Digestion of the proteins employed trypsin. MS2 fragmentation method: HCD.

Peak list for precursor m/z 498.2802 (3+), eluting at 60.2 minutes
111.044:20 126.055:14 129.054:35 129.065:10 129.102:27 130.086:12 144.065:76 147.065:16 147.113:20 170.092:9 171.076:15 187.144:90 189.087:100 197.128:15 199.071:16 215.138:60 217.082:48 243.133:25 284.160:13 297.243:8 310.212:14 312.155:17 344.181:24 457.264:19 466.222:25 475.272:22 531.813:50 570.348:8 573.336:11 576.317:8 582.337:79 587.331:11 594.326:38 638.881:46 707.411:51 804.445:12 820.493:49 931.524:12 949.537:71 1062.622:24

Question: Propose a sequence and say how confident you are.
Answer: {"DTLTLEILKSTMK": "firm, 99%"}

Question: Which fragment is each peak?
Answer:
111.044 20 ?
126.055 14 ?
129.054 35 ?
129.065 10 ?
129.102 27 y1-H2O
130.086 12 y1-NH3
144.065 76 ?
147.065 16 ?
147.113 20 y1
170.092 9 ?
171.076 15 ?
187.144 90 int. TL-CO
189.087 100 a2
197.128 15 int. TL-H2O
199.071 16 b2-H2O
215.138 60 int. TL
217.082 48 b2
243.133 25 int. LE
284.160 13 ?
297.243 8 ?
310.212 14 ?
312.155 17 b3-H2O
344.181 24 int. TLE
457.264 19 int. LTLE
466.222 25 ?
475.272 22 y8(2+)
531.813 50 y9(2+)
570.348 8 ?
573.336 11 y10-H2O(2+)
576.317 8 y5-H2O
582.337 79 y10(2+)
587.331 11 ?
594.326 38 y5
638.881 46 y11(2+)
707.411 51 y6
804.445 12 ?
820.493 49 y7
931.524 12 y8-H2O
949.537 71 y8
1062.622 24 y9